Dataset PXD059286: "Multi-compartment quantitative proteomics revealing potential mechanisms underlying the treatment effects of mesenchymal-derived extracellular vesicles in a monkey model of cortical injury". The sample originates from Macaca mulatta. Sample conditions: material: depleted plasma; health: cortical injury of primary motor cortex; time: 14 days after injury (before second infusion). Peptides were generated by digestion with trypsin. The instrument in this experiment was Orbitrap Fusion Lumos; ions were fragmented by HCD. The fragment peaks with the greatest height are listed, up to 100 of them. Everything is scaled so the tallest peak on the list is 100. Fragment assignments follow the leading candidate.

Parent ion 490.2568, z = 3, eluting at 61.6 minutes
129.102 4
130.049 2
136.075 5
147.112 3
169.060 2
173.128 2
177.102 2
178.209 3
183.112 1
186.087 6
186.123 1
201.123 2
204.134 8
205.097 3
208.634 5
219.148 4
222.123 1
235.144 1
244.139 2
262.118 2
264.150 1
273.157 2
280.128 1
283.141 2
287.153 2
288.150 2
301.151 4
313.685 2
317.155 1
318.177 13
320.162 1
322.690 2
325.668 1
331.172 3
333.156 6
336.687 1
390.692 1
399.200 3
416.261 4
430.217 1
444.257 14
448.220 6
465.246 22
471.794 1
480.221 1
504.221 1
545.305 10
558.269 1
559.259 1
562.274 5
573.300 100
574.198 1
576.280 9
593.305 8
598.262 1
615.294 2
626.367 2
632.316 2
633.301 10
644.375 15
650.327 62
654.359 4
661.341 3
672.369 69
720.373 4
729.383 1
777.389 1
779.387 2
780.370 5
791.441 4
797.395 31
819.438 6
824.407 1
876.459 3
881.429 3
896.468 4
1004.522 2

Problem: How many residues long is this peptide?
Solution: Peptide length = 13 residues.

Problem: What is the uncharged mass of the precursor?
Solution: It comes to 1467.749 Da, via (m/z − 1.00728) × 3.

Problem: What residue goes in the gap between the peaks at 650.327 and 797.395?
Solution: The gap is 147.068, which matches phenylalanine (F), residue mass 147.068.

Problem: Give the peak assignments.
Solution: y1-H2O = 129.102, y1 = 147.112, int SI-CO = 173.128, int FG-CO = 177.102, int SI-H2O = 183.112, int GQ = 186.087, y2-H2O = 186.123, int SI = 201.123, y2 = 204.134, int FG = 205.097, b2 = 244.139, int FN = 262.118, b5(2+) = 287.153, y3-NH3 = 301.151, y6-NH3(2+) = 317.155, y3 = 318.177, y6(2+) = 325.668, b3 = 331.172, int FGQ = 333.156, b6(2+) = 336.687, y7-NH3(2+) = 390.692, y7(2+) = 399.200, a4 = 416.261, b8-NH3(2+) = 430.217, b4 = 444.257, y4-NH3 = 448.220, y4 = 465.246, int FGQF = 480.221, a5 = 545.305, b5 = 573.300, y5-NH3 = 576.280, y5 = 593.305, y6-NH3 = 633.301, a6 = 644.375, y6 = 650.327, b6-H2O = 654.359, b6 = 672.369, y7-NH3 = 780.370, a7 = 791.441, y7 = 797.395, b7 = 819.438, b8 = 876.459, y8 = 896.468, b9 = 1004.522

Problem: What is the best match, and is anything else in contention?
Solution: SRSIEVFGQFNGK, probability 99%
Probable second peptide in the scan: VGYVSGWGR, 2+, precursor 490.75. Ions: b3 = 320.162, y5 = 562.274, y6 = 661.341, y7 = 824.407, y8 = 881.429